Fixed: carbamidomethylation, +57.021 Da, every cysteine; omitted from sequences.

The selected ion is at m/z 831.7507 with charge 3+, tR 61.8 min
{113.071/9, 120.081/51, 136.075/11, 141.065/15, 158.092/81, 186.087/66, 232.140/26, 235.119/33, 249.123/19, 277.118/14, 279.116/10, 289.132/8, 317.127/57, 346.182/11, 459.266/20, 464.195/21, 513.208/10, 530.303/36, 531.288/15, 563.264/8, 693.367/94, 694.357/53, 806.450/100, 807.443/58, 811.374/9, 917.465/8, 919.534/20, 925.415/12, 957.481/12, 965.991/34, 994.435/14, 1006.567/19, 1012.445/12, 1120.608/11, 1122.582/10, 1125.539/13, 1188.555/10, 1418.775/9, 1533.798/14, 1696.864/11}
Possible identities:
* NAMFVPHYN[+0.9840]LNANSIIYALNGR, 0.95
Modified residues: deamidation on N9; Chemical formula: C112H169N31O32S; Calculated monoisotopic mass: 2492.2271 Da; Precursor mass error: +1.3 ppm; Order taken from the database: N1-A2, N11-A12, G21-R22
Peak annotations: y7 = 806.450, y6 = 693.367, a2 = 158.092, b2 = 186.087, b3 = 317.127, imm(F) = 120.081, y5 = 530.303, y17++ = 965.991, internal-PH = 235.119, y2 = 232.140, b4 = 464.195, y8 = 919.534, y4 = 459.266, y9 = 1006.567, y14 = 1533.798, y17-NH3++ = 957.481, y10 = 1120.608, y3 = 346.182, imm(Y) = 136.075, y15 = 1696.864, internal-PHYN[+0.9840] = 513.208, internal-MF = 279.116, b10 = 1188.555, y13 = 1418.775, b5 = 563.264, y16++ = 917.465, a3 = 289.132

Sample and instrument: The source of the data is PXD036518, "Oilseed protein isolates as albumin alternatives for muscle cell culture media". Sample conditions: organism: Glycine max; material: soybean protein isolate; extract: alkaline extraction, acid precipitation, soluble at pH 7.2, ultrafiltration 3 kDa. The digesting enzyme was trypsin. Precursors were fragmented using HCD; instrument: Orbitrap Exploris 480.